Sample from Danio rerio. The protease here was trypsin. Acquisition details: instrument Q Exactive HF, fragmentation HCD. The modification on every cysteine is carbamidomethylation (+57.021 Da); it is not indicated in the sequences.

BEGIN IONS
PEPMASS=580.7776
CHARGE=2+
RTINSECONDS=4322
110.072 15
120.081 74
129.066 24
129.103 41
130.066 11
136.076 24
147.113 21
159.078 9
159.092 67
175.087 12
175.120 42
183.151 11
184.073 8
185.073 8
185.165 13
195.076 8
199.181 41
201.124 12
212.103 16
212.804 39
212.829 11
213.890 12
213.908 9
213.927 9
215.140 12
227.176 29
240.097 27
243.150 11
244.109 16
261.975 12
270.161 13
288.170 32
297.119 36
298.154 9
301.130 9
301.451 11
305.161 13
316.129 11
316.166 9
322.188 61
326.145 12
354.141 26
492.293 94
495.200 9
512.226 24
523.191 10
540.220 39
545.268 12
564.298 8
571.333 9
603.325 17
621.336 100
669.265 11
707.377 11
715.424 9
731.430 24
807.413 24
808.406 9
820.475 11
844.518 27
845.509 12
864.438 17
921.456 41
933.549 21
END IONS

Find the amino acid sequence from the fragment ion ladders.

Precursor (2+) at m/z 580.7776: neutral mass 1159.541 Da.

Beginning at water plus a proton (19.018), read the y ions from the C-terminus:
y1 175.120: +156.102 = R
y2 322.188: +147.068 = F
y4 492.293: +170.105 = possibly A + V, or G + L/I (order not shown)
y5 621.336: +129.043 = E
y6 807.413: +186.077 = W
y7 864.438: +57.025 = G
y8 921.456: +57.018 = G
From the final y ion to the full peptide (MH+): 239.09 = residues left unassigned

b ladder, read from the N-terminal end, beginning with a proton (1.007):
b? 240.097: +239.090 = residues left unassigned
b? 297.119: +57.022 = G
b? 354.141: +57.022 = G
b? 540.220: +186.079 = W
b? 669.265: +129.045 = E

From these steps alone: [239.090 Da]GGWE[170.105 Da]FR.

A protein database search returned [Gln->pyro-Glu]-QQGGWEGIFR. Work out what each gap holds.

[Gln->pyro-Glu]-QQ weighs 239.091, for the gap of 239.090.
GI weighs 170.106, for the gap of 170.105.
Calculated mass 1159.541 Da; observed 1159.541 Da.

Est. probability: 0.99
Interpreted peaks: 175.12 y1; 322.19 y2; 492.29 y4; 621.34 y5; 807.41 y6; 864.44 y7; 921.46 y8; 240.10 b2; 297.12 b3; 354.14 b4; 540.22 b5; 669.27 b6; 305.16 y2-17; 603.33 y5-18; 523.19 b5-17; 212.10 a2; 326.15 a4; 512.23 a5; 244.11 internal GW; 301.13 internal GGW; 316.13 internal WE; 120.08 Imm-F; 159.09 Imm-W